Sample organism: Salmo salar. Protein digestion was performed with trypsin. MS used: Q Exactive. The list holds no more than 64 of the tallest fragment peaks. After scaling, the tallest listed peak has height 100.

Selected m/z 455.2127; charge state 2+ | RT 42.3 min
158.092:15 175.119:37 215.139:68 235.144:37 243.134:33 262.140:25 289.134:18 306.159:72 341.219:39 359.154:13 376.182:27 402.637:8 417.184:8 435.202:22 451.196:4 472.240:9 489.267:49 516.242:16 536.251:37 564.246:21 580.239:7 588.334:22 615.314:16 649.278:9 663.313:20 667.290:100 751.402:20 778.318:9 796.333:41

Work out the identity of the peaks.
y1 at 175.119, y2 at 306.159, y3 at 435.202, y4 at 536.251, y5 at 667.290, y6 at 796.333, b2 at 243.134, y1-NH3 at 158.092, y2-NH3 at 289.134, y5-H2O at 649.278, y6-H2O at 778.318, a2 at 215.139

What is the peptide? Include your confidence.
LEMTEMR (near certain)
Likely interfering peptide: GVYVLNDK (2+, m/z 454.25): y2 at 262.140, y3 at 376.182, y4 at 489.267, y5 at 588.334, y6 at 751.402